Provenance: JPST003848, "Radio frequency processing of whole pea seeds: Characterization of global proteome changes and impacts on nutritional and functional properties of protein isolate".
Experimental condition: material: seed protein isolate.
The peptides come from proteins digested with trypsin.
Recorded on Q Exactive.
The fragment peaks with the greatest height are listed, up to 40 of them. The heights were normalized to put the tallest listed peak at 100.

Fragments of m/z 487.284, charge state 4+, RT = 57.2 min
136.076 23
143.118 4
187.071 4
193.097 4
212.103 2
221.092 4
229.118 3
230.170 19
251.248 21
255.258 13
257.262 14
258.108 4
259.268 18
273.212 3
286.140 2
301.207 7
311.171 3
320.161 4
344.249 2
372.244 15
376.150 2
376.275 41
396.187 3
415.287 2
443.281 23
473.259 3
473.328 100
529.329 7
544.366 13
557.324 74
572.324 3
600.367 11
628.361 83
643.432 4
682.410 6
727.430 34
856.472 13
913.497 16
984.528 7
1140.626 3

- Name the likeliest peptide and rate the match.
  [TMT6plex]-AAANAVEGAVGYVAPK[TMT6plex] (confidence 99%)

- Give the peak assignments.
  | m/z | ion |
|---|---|
| 136.076 | imm. Y |
| 187.071 | internal EG |
| 193.097 | internal GY-CO |
| 221.092 | internal GY |
| 229.118 | internal VE |
| 230.170 | whole tag |
| 258.108 | internal EGA |
| 273.212 | a1 |
| 286.140 | internal VEG |
| 301.207 | b1 |
| 320.161 | internal VGY |
| 344.249 | a2 |
| 372.244 | b2 |
| 376.275 | y1 |
| 415.287 | a3 |
| 443.281 | b3 |
| 473.328 | y2 |
| 529.329 | a4 |
| 544.366 | y3 |
| 557.324 | b4 |
| 600.367 | a5 |
| 628.361 | b5 |
| 643.432 | y4 |
| 727.430 | b6 |
| 856.472 | b7 |
| 913.497 | b8 |
| 984.528 | b9 |
| 1140.626 | b11 |

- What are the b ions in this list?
  b1, b2, b3, b4, b5, b6, b7, b8, b9 and b11.

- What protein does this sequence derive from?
  Seed biotin-containing protein SBP65 (SBP65, Q41060, Pisum sativum), residues 348 to 363; the same sequence is also encoded elsewhere (other genes: 2).

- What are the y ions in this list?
  y1, y2, y3 and y4.

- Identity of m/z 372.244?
  The ion b2 gives the peak at m/z 372.244; it corresponds to the first 2 residues (AA), charge 1+.